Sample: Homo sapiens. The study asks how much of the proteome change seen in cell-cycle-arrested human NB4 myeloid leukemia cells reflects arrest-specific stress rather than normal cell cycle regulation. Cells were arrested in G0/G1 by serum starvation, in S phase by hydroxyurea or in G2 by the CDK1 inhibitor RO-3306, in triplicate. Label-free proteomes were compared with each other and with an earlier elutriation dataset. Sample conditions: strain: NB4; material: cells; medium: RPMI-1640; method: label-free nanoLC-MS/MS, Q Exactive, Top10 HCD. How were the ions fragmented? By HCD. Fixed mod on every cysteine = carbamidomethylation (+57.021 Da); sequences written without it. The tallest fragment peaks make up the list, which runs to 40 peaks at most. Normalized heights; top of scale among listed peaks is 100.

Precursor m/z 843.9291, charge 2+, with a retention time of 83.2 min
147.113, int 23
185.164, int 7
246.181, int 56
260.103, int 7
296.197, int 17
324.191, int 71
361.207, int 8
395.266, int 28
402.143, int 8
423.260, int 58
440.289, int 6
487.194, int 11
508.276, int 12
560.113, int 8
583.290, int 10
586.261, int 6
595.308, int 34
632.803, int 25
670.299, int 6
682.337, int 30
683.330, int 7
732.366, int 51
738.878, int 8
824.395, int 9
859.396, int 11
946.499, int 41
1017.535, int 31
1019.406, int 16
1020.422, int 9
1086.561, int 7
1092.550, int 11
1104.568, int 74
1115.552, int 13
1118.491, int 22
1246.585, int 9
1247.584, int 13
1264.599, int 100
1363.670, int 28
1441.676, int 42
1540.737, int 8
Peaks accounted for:
* 147.113 = y1
* 246.181 = y2
* 361.207 = y3
* 508.276 = y4
* 595.308 = y5
* 732.366 = y6
* 946.499 = y8
* 1017.535 = y9
* 1104.568 = y10
* 1264.599 = y11
* 632.803 = y11++
* 1363.670 = y12
* 682.337 = y12++
* 738.878 = y13++
* 324.191 = b3
* 423.260 = b4
* 583.290 = b5
* 1092.550 = b10
* 1441.676 = b13
* 1540.737 = b14
* 1086.561 = y10-H2O
* 1246.585 = y11-H2O
* 824.395 = b8-H2O
* 296.197 = a3
* 395.266 = a4
* 487.194 = HSFD internal
* 1247.584 = y11-H2O 13C
Possible identities:
* (pyro)-QVIVCSATLHSFDVK (0.99)
Theoretical neutral mass: 1685.8447 Da; Precursor mass error: -0.6 ppm; Matched intensity: 86%